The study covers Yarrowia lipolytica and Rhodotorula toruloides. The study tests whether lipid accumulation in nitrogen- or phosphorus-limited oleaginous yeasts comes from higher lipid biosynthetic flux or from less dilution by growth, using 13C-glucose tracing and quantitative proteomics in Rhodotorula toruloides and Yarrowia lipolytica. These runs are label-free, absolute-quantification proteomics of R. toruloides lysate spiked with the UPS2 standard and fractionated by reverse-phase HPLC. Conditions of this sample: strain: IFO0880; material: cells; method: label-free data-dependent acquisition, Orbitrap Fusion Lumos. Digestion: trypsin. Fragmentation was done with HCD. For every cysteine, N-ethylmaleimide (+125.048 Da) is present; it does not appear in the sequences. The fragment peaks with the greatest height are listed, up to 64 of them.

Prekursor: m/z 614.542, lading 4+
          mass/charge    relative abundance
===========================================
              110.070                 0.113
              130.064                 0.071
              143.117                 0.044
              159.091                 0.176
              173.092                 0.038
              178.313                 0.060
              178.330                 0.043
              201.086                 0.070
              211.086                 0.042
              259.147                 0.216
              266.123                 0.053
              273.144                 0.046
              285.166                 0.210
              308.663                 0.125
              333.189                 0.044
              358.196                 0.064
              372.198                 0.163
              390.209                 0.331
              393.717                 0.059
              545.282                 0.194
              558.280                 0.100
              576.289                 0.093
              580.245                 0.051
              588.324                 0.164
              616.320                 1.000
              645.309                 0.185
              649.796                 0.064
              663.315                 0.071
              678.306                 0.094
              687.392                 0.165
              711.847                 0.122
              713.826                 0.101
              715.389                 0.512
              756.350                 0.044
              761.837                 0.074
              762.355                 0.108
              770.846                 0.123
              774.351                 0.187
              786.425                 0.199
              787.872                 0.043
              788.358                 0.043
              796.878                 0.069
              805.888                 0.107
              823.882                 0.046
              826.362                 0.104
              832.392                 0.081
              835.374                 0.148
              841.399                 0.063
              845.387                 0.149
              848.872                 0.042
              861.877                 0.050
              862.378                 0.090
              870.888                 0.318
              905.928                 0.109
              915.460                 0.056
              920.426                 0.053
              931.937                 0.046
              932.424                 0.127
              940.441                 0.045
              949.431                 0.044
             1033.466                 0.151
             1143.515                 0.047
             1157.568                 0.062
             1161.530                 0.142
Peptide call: RQPYAVAENAGHQTSAES[Dehydrated]WGTGR
Match probability: 85%
Next best: another sequence or form, 15%
Mods: dehydration on S18
Chemical formula: C104H155N35O35
Calculated mass: 2454.1425 Da
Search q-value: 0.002
Residues whose order the peaks leave open: R1-Q2, P3-Y4, T21-R23
Annotation: 616.320: b(5) | 715.389: b(6) | 390.209: y(4) | 870.888: y(17)++ | 285.166: b(2) | 786.425: b(7) | 545.282: b(4) | 774.351: y(7) | 645.309: y(6) | 159.091: imm W | 687.392: a(6) | 588.324: a(5) | 372.198: y(4)-H2O | 1033.466: y(10) | 845.387: y(8) | 835.374: y(16)++ | 1161.530: y(11) | 932.424: y(9) | 308.663: b(5)++ | 770.846: y(15)++ | 711.847: b(13)++ | 110.070: imm H | 905.928: b(17)++ | 805.888: b(15)++ | 826.362: y(16)-H2O++ | 713.826: y(14)++ | 558.280: y(5)-H2O | 678.306: y(13)++ | 576.289: y(5) | 862.378: y(17)-NH3++ | 832.392: b(16)-H2O++ | 761.837: y(15)-H2O++ | 201.086: internal AE | 796.878: b(15)-H2O++ | 649.796: y(12)++ | 358.196: b(6)++ | 841.399: b(16)++ | 1157.568: b(11) | 393.717: b(7)++ | 915.460: b(8) | 266.123: internal HQ | 920.426: y(18)++ | 861.877: y(17)-H2O++ | 1143.515: y(11)-H2O | 273.144: b(4)++ | 940.441: b(18)++ | 333.189: y(3) | 756.350: y(7)-H2O | 173.092: internal AE-CO